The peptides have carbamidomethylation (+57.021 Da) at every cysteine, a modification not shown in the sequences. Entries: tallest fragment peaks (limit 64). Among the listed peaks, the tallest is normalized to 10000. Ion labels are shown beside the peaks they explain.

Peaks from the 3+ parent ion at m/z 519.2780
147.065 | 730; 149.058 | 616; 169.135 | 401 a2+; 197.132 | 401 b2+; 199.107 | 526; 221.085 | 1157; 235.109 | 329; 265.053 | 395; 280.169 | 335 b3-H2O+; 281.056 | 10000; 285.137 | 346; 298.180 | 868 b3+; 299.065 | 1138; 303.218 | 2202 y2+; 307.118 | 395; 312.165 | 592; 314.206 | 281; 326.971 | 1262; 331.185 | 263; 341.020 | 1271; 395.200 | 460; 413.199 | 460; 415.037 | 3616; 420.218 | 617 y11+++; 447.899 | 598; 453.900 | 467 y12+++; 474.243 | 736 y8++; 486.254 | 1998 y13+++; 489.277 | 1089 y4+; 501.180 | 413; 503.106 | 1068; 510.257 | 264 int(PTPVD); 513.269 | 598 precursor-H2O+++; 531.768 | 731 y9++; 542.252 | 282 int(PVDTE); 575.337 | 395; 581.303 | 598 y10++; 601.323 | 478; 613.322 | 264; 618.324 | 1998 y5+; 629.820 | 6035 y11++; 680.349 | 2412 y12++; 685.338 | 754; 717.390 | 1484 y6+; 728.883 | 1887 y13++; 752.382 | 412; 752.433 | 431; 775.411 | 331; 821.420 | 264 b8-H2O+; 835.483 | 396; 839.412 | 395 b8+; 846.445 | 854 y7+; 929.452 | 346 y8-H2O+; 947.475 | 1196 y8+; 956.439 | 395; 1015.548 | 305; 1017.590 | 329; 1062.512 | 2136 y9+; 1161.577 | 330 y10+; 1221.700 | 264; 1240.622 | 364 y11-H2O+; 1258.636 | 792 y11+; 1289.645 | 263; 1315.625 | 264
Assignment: VPTPVDTEVEADKR
Estimated confidence: 0.99
Modifications: none
Molecular formula: C66H110N18O25
Bond coverage: 11 of 13
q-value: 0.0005
Stretches of unproven order: A11-D12, K13-R14

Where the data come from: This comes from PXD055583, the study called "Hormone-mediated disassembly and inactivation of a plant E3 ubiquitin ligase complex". Biological source: Arabidopsis thaliana. The digest was prepared with trypsin. Tandem mass spectra were obtained on TripleTOF 5600.